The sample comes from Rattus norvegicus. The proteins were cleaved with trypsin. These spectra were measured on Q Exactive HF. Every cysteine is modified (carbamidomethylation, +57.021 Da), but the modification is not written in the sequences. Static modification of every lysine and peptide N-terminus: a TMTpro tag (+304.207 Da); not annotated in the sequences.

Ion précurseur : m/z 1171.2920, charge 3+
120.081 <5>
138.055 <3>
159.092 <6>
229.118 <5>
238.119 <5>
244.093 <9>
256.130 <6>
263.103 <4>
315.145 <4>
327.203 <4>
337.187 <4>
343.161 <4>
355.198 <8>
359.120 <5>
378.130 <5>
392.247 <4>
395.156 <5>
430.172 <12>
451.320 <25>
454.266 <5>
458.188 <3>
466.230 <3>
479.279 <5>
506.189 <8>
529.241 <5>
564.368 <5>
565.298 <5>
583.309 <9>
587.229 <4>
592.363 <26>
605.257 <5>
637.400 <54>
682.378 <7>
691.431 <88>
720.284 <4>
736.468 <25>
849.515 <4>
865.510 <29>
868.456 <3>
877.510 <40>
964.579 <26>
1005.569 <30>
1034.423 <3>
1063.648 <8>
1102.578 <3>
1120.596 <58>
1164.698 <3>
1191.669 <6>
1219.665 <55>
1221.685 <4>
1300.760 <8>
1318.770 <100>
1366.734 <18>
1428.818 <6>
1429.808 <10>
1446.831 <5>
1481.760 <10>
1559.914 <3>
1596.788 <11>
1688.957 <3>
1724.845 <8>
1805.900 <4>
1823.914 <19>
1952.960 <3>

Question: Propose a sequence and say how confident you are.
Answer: {"SSIVWQDVFDDQVELQPGTVVEVWK": "99%"}

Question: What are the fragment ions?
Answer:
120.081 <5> [Imm-F]
138.055 <3> [?]
159.092 <6> [Imm-W]
229.118 <5> [internal VE]
238.119 <5> [internal PGT-H2O]
244.093 <9> [internal QD]
256.130 <6> [internal PGT]
263.103 <4> [internal FD]
315.145 <4> [internal WQ]
327.203 <4> [?]
337.187 <4> [?]
343.161 <4> [internal QDV]
355.198 <8> [internal PGTV]
359.120 <5> [internal DDQ]
378.130 <5> [internal FDD]
392.247 <4> [b1]
395.156 <5> [?]
430.172 <12> [internal WQD]
451.320 <25> [y1]
454.266 <5> [internal PGTVV]
458.188 <3> [internal DDQV]
466.230 <3> [?]
479.279 <5> [b2]
506.189 <8> [internal FDDQ]
529.241 <5> [internal VWQD]
564.368 <5> [a3]
565.298 <5> [?]
583.309 <9> [internal PGTVVE]
587.229 <4> [?]
592.363 <26> [b3]
605.257 <5> [?]
637.400 <54> [y2]
682.378 <7> [?]
691.431 <88> [b4]
720.284 <4> [?]
736.468 <25> [y3]
849.515 <4> [a5]
865.510 <29> [y4]
868.456 <3> [?]
877.510 <40> [b5]
964.579 <26> [y5]
1005.569 <30> [b6]
1034.423 <3> [?]
1063.648 <8> [y6]
1102.578 <3> [b7-H2O]
1120.596 <58> [b7]
1164.698 <3> [y7]
1191.669 <6> [a8]
1219.665 <55> [b8]
1221.685 <4> [?]
1300.760 <8> [y9-H2O]
1318.770 <100> [y9]
1366.734 <18> [b9]
1428.818 <6> [y10-H2O]
1429.808 <10> [y10-NH3]
1446.831 <5> [y10]
1481.760 <10> [b10]
1559.914 <3> [y11]
1596.788 <11> [b11]
1688.957 <3> [y12]
1724.845 <8> [b12]
1805.900 <4> [b13-H2O]
1823.914 <19> [b13]
1952.960 <3> [b14]